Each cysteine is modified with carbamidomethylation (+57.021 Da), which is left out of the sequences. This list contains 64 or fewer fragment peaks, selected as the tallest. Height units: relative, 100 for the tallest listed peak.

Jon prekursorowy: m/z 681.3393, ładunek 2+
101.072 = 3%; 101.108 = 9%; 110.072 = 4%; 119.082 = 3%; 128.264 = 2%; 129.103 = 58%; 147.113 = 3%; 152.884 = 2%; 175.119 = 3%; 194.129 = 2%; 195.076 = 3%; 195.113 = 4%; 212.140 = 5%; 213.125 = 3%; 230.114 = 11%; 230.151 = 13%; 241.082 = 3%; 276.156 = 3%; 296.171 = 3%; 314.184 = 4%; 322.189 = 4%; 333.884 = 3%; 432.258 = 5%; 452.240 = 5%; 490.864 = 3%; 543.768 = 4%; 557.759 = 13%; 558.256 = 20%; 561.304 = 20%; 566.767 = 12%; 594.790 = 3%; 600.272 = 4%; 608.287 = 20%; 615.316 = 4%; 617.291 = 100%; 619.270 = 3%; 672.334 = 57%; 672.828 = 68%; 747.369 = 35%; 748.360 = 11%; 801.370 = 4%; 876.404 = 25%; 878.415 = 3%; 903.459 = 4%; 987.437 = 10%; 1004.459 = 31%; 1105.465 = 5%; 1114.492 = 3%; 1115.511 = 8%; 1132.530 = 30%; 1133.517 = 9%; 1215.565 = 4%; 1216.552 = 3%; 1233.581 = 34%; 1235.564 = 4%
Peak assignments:
mz,ion
101.072,imm(Q)
101.108,a1
129.103,y1-18
147.113,y1
212.140,b2-18
213.125,b2-17
230.114,internal-TQ
230.151,b2
276.156,y2
432.258,y3
543.768,b9^2
557.759,y9-18^2
558.256,y9-17^2
561.304,y4
566.767,y9^2
608.287,b10^2
615.316,b5
617.291,y10^2
672.334,b6
672.828,prec-17^2
747.369,y6
801.370,b7
876.404,y7
987.437,y8-17
1004.459,y8
1115.511,y9-17
1132.530,y9
1215.565,b10
1216.552,y10-17
1233.581,y10
Top hit: KTQQEGEEREK, probability 99%
Mods: none; Calculated mass: 1360.6583 Da; Bond coverage: 10 of 10; Precursor neutral mass: 1360.664 Da; Order not fixed by the main ion series: none

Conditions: Taxonomy: Homo sapiens. The protease here was trypsin. Fragment ions were generated by HCD.